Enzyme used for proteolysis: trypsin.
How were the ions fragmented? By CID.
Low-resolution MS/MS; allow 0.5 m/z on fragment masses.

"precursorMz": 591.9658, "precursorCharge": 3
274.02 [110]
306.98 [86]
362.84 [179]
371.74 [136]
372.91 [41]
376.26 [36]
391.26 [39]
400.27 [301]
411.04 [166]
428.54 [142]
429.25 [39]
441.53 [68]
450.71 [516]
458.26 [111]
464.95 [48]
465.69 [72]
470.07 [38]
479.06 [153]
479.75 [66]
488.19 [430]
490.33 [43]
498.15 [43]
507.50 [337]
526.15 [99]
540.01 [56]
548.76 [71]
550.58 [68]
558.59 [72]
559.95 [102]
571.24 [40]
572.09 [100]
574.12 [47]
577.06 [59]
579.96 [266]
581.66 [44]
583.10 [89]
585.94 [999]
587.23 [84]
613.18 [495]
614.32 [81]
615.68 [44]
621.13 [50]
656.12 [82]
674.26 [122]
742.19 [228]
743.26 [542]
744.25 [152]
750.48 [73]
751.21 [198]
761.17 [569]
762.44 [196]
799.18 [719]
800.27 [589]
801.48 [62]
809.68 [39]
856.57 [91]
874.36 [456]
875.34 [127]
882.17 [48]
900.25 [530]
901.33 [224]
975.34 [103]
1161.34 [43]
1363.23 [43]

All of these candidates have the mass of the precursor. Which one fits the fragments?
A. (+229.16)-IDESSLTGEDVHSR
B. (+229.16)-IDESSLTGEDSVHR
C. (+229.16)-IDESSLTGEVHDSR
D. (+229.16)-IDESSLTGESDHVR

Option D. How many b and y ions match? 19 for A, 21 for B, 18 for C and 23 for D.

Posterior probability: 99%
Labelled peaks: 274.02 = y2, 411.04 = y3, 526.15 = y4, 613.18 = y5, 306.98 = y5^2+, 742.19 = y6, 371.74 = y6^2+, 799.18 = y7, 400.27 = y7^2+, 900.25 = y8, 450.71 = y8^2+, 550.58 = y10^2+, 458.26 = b2, 587.23 = b3, 674.26 = b4, 761.17 = b5, 874.36 = b6, 975.34 = b7, 488.19 = b7^2+, 1161.34 = b9, 581.66 = b9^2+, 751.21 = b12^2+, 441.53 = y8-H2O^2+, 498.15 = y9-H2O^2+, 656.12 = b4-H2O, 743.26 = b5-H2O, 479.06 = b7-H2O^2+, 572.09 = b9-H2O^2+, 615.68 = b10-H2O^2+, 507.50 = y9^2+ or b8-H2O^2+, 585.94 = parent-H2O^3+, 614.32 = y5 isotope, 744.25 = b5-H2O isotope, 875.34 = b6 isotope, 901.33 = y8 isotope